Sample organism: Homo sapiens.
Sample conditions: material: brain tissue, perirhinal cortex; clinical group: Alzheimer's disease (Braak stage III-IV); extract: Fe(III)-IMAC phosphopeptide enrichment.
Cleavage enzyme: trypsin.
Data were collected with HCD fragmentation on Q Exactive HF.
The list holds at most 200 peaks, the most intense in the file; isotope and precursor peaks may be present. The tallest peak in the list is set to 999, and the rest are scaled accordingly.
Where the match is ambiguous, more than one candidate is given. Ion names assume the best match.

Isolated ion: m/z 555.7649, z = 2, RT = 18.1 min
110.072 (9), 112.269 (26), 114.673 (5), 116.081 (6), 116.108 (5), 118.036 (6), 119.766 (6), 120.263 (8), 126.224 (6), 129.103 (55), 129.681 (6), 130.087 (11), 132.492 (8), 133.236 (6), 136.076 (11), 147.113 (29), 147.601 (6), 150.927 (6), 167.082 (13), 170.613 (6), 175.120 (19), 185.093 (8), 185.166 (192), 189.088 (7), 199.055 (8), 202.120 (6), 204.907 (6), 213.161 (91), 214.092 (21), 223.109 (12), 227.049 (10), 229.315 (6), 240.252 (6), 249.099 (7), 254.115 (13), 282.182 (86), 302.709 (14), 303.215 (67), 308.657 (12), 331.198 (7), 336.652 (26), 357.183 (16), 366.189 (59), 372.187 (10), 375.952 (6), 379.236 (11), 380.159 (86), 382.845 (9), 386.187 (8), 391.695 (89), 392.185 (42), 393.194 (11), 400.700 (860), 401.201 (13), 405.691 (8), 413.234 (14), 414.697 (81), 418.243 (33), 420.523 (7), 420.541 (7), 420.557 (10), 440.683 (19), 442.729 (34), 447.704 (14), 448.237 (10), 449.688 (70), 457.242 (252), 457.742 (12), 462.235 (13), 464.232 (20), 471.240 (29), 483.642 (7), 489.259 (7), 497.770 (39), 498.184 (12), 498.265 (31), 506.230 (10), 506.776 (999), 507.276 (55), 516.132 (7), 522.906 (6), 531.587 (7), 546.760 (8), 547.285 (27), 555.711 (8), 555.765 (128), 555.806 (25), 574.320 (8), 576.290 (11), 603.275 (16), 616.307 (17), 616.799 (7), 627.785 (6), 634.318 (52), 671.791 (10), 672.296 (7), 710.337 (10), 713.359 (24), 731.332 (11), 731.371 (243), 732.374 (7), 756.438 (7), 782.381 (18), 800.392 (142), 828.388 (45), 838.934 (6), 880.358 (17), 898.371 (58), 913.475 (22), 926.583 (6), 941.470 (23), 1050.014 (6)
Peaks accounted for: y1-H2O (129.103), y1-NH3 (130.087), y1 (147.113), internal PS-H2O (167.082), internal PS (185.093), a2 (185.166), b2 (213.161), b3-H3PO4 (282.182), y2 (303.215), y5-H2O++ (308.657), y6-H2O++ (357.183), y6++ (366.189), b4-H3PO4 (379.236), b3 (380.159), y7-H3PO4++ (400.700), y7-H3PO4++ isotope (401.201), y3 (418.243), y7-H2O++ (440.683), y7++ (449.688), y8-H3PO4++ (457.242), y8-H3PO4++ isotope (457.742), y8++ (506.230), precursor-H3PO4++ (506.776), precursor-H3PO4++ isotope (507.276), precursor-H2O++ (546.760), y4 (547.285), precursor++ (555.765), y5-H2O (616.307), y5 (634.318), b7-H3PO4 (710.337), y6-H2O (713.359), y6 (731.371), y6 isotope (732.374), y7-H3PO4 (800.392), y7-H2O (880.358), y7 (898.371), y8-H3PO4 (913.475)
First choice: VIS[Phospho]PSEDRK
Reliability: firm
Modified residues: phosphorylation on S3
Formula: C43H76N13O19P
Theoretical neutral mass: 1109.5118 Da
Precursor error: +3.1 ppm
Intensity explained: 78%
Bonds covered: 8 of 8
Source protein: Protein kinase C alpha type (PRKCA, P17252)
Location: 317-325
Species: Homo sapiens
Neutral mass: 1109.515 Da